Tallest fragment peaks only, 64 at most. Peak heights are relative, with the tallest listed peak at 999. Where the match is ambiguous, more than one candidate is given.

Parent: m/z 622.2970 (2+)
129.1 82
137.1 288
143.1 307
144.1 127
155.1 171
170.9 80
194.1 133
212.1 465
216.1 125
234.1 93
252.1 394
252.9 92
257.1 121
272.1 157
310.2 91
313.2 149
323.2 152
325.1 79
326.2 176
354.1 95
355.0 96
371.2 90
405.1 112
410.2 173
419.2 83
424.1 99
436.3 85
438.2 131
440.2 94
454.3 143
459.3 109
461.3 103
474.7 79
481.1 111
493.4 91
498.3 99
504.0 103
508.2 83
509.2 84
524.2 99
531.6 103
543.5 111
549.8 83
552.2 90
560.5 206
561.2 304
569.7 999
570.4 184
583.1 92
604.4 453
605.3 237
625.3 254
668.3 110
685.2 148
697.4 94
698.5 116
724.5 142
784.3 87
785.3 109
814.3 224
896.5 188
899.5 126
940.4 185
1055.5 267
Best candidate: STDSEVSQSPAK[Label:13C(6)15N(2)], 95%
Elemental formula: C43[13C]6H82N12[15N]2O23
Error: -2.0 ppm
Share of listed intensity explained: 27%
Bonds covered: 7 of 11
Protein match: CCR4-NOT transcription complex subunit 3 (CNOT3, O75175)
Location: 291-302
Species: Homo sapiens
Measured neutral mass: 1242.579 Da
Residues whose order the peaks leave open: S1-T2, S4-E5, S7-Q8, P10-A11
Matched peaks:
* 155.1 = y1
* 323.2 = y3
* 410.2 = y4
* 625.3 = y6
* 313.2 = y6^2
* 724.5 = y7
* 940.4 = y9
* 1055.5 = y10
* 137.1 = y1-18
* 569.7 = y11-18^2

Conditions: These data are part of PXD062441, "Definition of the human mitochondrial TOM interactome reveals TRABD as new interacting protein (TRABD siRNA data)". The sample originates from Homo sapiens. Digestion enzyme: trypsin. Fragmentation: HCD; instrument: Orbitrap Ascend. Fragment masses are of low resolution, good to about 0.5 m/z.